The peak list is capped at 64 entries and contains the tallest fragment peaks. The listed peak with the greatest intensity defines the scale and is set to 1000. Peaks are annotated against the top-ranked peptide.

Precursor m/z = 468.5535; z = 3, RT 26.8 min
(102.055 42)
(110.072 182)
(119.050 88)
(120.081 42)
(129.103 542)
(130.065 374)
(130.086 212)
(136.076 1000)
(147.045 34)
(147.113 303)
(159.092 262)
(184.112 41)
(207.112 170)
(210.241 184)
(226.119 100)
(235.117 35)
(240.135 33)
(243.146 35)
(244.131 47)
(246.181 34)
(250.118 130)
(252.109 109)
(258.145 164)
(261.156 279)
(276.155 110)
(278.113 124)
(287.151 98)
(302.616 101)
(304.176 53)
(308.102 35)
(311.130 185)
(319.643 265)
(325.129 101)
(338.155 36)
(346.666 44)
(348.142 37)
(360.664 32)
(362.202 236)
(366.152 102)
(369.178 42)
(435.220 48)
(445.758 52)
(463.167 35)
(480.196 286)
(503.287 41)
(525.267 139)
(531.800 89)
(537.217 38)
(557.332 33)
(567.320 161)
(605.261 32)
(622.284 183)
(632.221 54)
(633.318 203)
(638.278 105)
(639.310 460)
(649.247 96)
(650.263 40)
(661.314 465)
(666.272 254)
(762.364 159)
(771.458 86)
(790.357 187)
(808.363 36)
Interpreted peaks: 110.072 = immonium H; 129.103 = y1-H2O; 130.086 = y1-NH3; 136.076 = immonium Y; 147.113 = y1; 159.092 = immonium W; 243.146 = y2-H2O; 244.131 = y2-NH3; 250.118 = int. NY-CO; 252.109 = int. NH; 261.156 = y2; 278.113 = int. NY; 325.129 = b5-NH3^2; 338.155 = a3; 348.142 = b3-H2O; 362.202 = y3; 366.152 = b3; 463.167 = b4-NH3; 480.196 = b4; 525.267 = y4; 622.284 = y5-NH3; 638.278 = a5; 639.310 = y5; 649.247 = b5-NH3; 666.272 = b5
Proposed sequence: NNHNWVNYTNK
Confidence: 0.99
Competing matches: none found
Molecular formula: C61H86N20O19
Precursor error: +0.6 ppm
Share of listed intensity explained: 57%
Bond coverage: 8 of 10
Protein match: Transcriptional regulator, HTH-type (CD630_14940, Q18C15)
Organism: Clostridioides difficile
Order taken from the database: N1-H3

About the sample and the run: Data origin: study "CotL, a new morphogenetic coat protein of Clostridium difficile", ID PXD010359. The sample was prepared from Clostridioides difficile 630. Proteins were subjected to digestion with trypsin. Measured on Q Exactive HF (HCD).